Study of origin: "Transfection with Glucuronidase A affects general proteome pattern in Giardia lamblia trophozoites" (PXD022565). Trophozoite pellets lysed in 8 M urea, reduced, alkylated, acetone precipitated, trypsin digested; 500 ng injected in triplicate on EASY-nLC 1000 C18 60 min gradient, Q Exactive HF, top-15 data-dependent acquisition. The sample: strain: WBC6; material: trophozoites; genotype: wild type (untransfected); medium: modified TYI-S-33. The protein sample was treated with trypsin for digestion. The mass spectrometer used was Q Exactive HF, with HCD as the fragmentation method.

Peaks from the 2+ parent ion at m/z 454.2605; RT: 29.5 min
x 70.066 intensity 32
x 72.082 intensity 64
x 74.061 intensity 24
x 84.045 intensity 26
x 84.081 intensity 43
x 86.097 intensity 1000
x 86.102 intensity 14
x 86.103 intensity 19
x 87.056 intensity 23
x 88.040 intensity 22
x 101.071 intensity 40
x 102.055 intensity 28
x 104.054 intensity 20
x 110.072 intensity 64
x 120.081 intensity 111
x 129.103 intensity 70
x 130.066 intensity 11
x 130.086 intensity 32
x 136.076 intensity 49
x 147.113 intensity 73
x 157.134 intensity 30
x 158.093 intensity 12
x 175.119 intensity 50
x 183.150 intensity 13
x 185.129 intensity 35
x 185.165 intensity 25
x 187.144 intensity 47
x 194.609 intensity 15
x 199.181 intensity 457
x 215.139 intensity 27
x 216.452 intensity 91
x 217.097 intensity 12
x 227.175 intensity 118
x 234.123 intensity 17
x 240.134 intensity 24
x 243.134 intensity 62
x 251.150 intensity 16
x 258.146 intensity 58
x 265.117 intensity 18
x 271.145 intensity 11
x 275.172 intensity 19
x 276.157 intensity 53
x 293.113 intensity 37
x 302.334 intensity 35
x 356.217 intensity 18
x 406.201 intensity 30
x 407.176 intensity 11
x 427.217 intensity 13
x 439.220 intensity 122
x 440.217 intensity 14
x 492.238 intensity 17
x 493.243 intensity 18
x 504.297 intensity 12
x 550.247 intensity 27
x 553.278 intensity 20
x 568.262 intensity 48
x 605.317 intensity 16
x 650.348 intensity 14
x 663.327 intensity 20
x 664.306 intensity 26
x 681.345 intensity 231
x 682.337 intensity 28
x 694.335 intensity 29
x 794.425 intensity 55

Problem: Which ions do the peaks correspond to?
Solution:
84.045  immonium E-H2O
84.081  immonium K-NH3
86.097  immonium L/I
102.055  immonium E
129.103  y1-H2O
130.086  y1-NH3
136.076  immonium Y
147.113  y1
199.181  a2
215.139  int(LE-CO)
227.175  b2
243.134  int(LE)
258.146  y2-H2O
265.117  int(EY-CO)
276.157  y2
293.113  int(EY)
356.217  int(LLE)
406.201  int(LEY)
439.220  y3
550.247  y4-H2O
568.262  y4
663.327  y5-H2O
681.345  y5
794.425  y6

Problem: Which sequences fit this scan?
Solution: LLLEYEK (0.95)

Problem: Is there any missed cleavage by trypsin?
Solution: No missed cleavages.

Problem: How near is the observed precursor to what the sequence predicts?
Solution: Theory gives m/z 454.2604; the error is then +0.2 ppm.

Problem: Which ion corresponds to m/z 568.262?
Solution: For m/z 568.262, the assignment is y4: the last 4 residues (EYEK), charge 1+.